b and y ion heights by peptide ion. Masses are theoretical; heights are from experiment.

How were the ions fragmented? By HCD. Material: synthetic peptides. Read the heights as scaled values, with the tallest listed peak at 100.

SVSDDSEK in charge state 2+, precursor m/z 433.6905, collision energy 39
680.273  100 [y6]
593.241  17 [y5]
478.214  50 [y4]
363.187  66 [y3]
276.155  32 [y2]
187.108  37 [b2]
147.113  75 [y1]

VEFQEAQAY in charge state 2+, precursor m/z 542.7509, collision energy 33
832.384  4 [b7]
704.325  12 [b6]
633.288  18 [b5]
504.245  9 [b4]
376.187  5 [b3]
253.118  27 [y2]
229.118  20 [b2]
182.081  100 [y1]

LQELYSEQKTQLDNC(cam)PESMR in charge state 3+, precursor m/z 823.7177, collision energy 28
1121.471  13 [y9]
1114.502  77 [y18^2+]
1049.980  46 [y17^2+]
1008.387  38 [y8]
993.438  100 [y16^2+]
911.907  60 [y15^2+]
893.360  15 [y7]
868.391  18 [y14^2+]
779.317  15 [y6]
619.287  13 [y5]
484.277  12 [b4]
393.191  11 [y3]
371.193  73 [b3]
242.150  96 [b2]
175.119  46 [y1]

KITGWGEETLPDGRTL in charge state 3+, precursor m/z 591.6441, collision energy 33
1115.573  2 [b10]
1002.489  12 [b9]
901.441  7 [b8]
872.484  2 [y8]
772.399  7 [b7]
771.436  3 [y7]
658.352  100 [y6]
643.356  3 [b6]
586.335  6 [b5]
561.299  22 [y5]
501.748  3 [b9^2+]
451.224  1 [b8^2+]
446.272  39 [y4]
400.255  1 [b4]
389.251  1 [y3]
386.222  2 [y7^2+]
343.234  3 [b3]
329.680  62 [y6^2+]
242.186  3 [b2]
132.102  8 [y1]